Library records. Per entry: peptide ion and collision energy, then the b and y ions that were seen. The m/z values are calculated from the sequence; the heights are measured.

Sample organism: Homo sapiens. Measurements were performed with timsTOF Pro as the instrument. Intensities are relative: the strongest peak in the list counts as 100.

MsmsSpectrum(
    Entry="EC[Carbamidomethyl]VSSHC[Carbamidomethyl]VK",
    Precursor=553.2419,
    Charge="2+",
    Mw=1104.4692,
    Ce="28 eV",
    mass_to_charge=[543.271,630.303,717.335,816.403,959.371],
    intensity=[100,71,21,16,40],
    assignment=["y4","y5","y6","y7","b8"]
)

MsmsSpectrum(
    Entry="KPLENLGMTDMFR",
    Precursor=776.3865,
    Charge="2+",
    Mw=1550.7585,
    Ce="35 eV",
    mass_to_charge=[322.187,339.239,453.228,468.282,669.302,695.409,800.343,857.364,970.448,1084.491,1099.545,1213.534,1230.586,1326.618,1377.654,1423.671],
    intensity=[50,29,21,55,100,48,28,29,24,37,36,58,25,44,23,48],
    assignment=["y2","b3","y3","b4","y5","b6","y6","y7","y8","y9","b10","y10","b11","y11","b12","y12"]
)

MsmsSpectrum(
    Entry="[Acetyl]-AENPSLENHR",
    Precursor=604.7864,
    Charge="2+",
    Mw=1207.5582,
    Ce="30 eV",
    mass_to_charge=[243.098,312.178,357.140,426.221,541.225,555.263,668.347,755.379,852.432,966.475,1034.454],
    intensity=[54,86,32,100,31,83,62,99,69,47,12],
    assignment=["b2","y2","b3","y3","b5","y4","y5","y6","y7","y8","b9"]
)

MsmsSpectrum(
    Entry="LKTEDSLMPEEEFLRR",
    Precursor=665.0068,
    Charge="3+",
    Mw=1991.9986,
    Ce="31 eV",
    mass_to_charge=[242.186,296.190,343.234,538.280,603.800,660.342,674.336,703.858,761.372,825.893,849.458,876.417,978.500,1075.553,1144.555,1319.678],
    intensity=[49,100,42,98,33,43,81,65,68,50,61,75,22,49,30,22],
    assignment=["b2","y4^2","b3","y8^2","y9^2","y10^2","b6","y11^2","y12^2","y13^2","y6","y14^2","y7","y8","b10","y10"]
)

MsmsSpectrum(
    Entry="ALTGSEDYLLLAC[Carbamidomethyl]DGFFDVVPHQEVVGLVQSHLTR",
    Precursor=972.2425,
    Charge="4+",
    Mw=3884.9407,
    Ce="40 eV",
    mass_to_charge=[286.176,477.280,526.310,559.272,674.299,837.362,840.469,850.466,900.000,950.447,953.553,1007.047,1063.531,1080.582,1154.116,1176.615,1182.627,1240.140,1320.155,1355.674,1468.758],
    intensity=[48,61,28,48,56,24,52,100,38,46,48,53,42,89,49,49,48,55,49,20,31],
    assignment=["b3","y8^2","y4","b6","b7","b8","y7","y15^2","y16^2","b9","y8","y18^2","b10","y19^2","y20^2","b11","y21^2","y22^2","y23^2","y24^2","y26^2"]
)

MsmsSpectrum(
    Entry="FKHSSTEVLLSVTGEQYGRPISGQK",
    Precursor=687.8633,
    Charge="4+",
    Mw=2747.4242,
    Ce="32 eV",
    mass_to_charge=[409.196,458.730,567.307,571.814,587.294,615.330,631.828,660.339,760.397,803.913,860.455],
    intensity=[100,56,24,51,80,33,12,93,51,24,75],
    assignment=["b7^2","b8^2","y10^2","b10^2","b5","b11^2","y11^2","y12^2","y14^2","y15^2","y16^2"]
)

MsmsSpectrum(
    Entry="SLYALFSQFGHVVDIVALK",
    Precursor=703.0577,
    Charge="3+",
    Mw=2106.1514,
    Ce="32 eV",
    mass_to_charge=[331.234,364.187,430.302,435.224,497.308,543.386,548.308,599.353,658.413,663.382,695.376,706.898,757.482,780.433,836.975,839.435,856.550,872.493,954.025,1050.631,1197.699,1325.758,1412.790,1559.858],
    intensity=[44,89,76,51,77,24,37,48,36,100,46,51,87,76,40,23,10,78,52,47,77,12,43,24],
    assignment=["y3","b3","y4","b4","y9^2","y5","b5","y11^2","y6","y12^2","b6","y13^2","y7","y14^2","y15^2","b15^2","y8","y16^2","y17^2","y10","y11","y12","y13","y14"]
)

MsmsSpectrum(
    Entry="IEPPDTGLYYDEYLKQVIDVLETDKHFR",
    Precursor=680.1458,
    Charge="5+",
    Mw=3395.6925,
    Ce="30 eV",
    mass_to_charge=[402.212,459.246,523.275,587.341,702.368,710.336,823.420,864.476,932.458,986.483,1124.584],
    intensity=[37,47,100,91,40,24,9,75,11,41,83],
    assignment=["y6^2","y3","y8^2","y4","y5","b7","b8","y14^2","y7","b9","y18^2"]
)

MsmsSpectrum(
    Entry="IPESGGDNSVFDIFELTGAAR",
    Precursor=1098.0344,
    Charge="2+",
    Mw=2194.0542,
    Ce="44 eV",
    mass_to_charge=[175.119,588.346,656.289,770.332,864.457,956.432,977.541,1218.527,1239.637,1331.611,1425.737],
    intensity=[18,42,46,44,46,82,18,100,88,82,58],
    assignment=["y1","y6","b7","b8","y8","b10","y9","b12","y11","b13","y13"]
)